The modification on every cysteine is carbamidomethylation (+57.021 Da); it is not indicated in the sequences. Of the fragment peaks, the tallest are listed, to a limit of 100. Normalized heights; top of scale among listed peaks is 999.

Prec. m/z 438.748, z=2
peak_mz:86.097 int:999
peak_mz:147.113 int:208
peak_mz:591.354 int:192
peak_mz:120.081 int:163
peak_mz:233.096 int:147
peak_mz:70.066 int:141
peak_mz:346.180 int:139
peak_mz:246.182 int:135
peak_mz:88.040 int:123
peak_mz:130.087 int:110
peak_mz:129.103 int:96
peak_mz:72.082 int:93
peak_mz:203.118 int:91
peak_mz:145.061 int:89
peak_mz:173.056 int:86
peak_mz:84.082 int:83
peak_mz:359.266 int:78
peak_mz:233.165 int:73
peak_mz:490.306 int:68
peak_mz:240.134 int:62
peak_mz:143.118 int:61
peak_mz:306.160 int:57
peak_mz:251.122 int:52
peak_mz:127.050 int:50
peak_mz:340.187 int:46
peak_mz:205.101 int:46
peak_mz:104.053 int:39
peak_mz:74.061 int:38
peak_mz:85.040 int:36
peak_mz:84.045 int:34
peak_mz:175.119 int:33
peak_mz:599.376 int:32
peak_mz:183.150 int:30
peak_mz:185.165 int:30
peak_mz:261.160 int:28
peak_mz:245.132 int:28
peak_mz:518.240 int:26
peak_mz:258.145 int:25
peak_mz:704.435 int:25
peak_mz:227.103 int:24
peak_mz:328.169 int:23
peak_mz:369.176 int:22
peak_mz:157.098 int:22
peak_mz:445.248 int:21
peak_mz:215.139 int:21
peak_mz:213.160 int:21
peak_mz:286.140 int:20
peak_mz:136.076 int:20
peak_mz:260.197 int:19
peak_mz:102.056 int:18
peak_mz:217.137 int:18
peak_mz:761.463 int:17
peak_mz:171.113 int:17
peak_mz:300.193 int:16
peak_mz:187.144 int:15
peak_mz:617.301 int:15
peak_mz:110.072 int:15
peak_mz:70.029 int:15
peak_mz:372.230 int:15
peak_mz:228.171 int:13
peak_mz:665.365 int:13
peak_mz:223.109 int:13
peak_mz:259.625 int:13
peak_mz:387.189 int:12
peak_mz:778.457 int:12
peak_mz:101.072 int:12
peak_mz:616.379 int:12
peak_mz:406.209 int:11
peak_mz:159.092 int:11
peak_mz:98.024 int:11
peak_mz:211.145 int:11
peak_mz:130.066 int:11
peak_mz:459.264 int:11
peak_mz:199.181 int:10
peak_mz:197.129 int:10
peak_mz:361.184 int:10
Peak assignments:
- y1, 147.11
- y2, 246.18
- y3, 359.27
- y4, 490.31
- y5, 591.35
- y6, 704.44
- y7, 761.46
- b2, 173.06
- b3, 286.14
- b4, 387.19
- y1-H2O, 129.10
- y1-NH3, 130.09
- y2-H2O, 228.17
- y7-H2O 2+, 372.23
- b4-H2O, 369.18
- a1, 88.04
- a2, 145.06
- a3, 258.15
- int(GL-CO), 143.12
- int(GL), 171.11
- int(LV-CO), 185.17
- int(LT-CO), 187.14
- int(LT-H2O), 197.13
- int(TM-CO), 205.10
- int(LV), 213.16
- int(LT), 215.14
- int(ML-CO), 217.14
- int(TM), 233.10
- int(ML), 245.13
- int(LTM-H2O), 328.17
- int(LTM), 346.18
- int(TMLV), 445.25
- int(LTML), 459.26
- immonium V, 72.08
- immonium T, 74.06
- immonium K-NH3, 84.08
- immonium L/I, 86.10
- immonium M, 104.05
Candidate sequences:
1) DGLTMLVK (confidence 0.99)
Mods: none | Elemental formula: C38H69N9O12S | Calculated mass: 875.4786 Da | Share of listed intensity explained: 72% | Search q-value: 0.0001 | Precursor neutral mass: 875.481 Da | Stretches of unproven order: none

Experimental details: For digestion, trypsin was used. Fragment ions were generated by HCD.